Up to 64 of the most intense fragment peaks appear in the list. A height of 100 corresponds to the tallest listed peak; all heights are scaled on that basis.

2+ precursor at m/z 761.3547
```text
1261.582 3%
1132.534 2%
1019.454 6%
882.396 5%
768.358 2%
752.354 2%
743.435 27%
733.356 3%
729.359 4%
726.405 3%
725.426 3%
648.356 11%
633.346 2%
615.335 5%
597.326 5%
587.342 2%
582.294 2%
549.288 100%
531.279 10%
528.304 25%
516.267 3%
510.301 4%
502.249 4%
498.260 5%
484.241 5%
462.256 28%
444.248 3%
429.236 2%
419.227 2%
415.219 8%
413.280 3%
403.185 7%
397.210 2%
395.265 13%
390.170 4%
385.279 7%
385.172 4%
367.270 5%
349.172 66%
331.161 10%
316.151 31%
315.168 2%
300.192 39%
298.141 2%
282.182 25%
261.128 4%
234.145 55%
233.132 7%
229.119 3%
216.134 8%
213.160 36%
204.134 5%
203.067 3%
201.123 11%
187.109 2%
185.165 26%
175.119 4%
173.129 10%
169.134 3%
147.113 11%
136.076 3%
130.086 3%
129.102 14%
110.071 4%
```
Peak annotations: 147.113 y1 | 204.134 y2 | 419.227 y4 | 582.294 y5 | 768.358 y7 | 882.396 y8 | 1019.454 y9 | 1132.534 y10 | 1261.582 y11 | 261.128 b2 | 390.170 b3 | 129.102 y1-H2O | 130.086 y1-NH3 | 187.109 y2-NH3 | 315.168 y3-NH3 | 233.132 a2 | 729.359 precursor-CH4SO++ | 752.354 precursor-H2O++ | 110.071 immonium H | 136.076 immonium Y
First choice: M[Oxidation]IELHNGEYSQGK
Probability correct: 90%
Modified residues: oxidation on M1; Elemental formula: C64H100N18O23S; Calculated monoisotopic mass: 1520.6929 Da; Backbone bonds with an ion: 9 of 12; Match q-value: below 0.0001; Source protein: Cathepsin L2 (CTSV, O60911); Protein positions: 58-70

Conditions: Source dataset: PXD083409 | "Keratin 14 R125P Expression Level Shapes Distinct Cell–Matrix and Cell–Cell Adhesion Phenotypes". Material from Homo sapiens was analysed. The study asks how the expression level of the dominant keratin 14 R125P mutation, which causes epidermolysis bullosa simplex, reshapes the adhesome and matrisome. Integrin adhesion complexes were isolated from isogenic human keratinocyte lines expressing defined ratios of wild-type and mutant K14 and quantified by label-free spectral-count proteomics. Sample conditions: material: integrin adhesion complexes from keratinocytes; time: 72 h culture; extract: DTBP-crosslinked integrin adhesion complex isolation, in-gel trypsin digestion. Proteins were proteolysed with trypsin. Mass spectrometer: Q Exactive HF.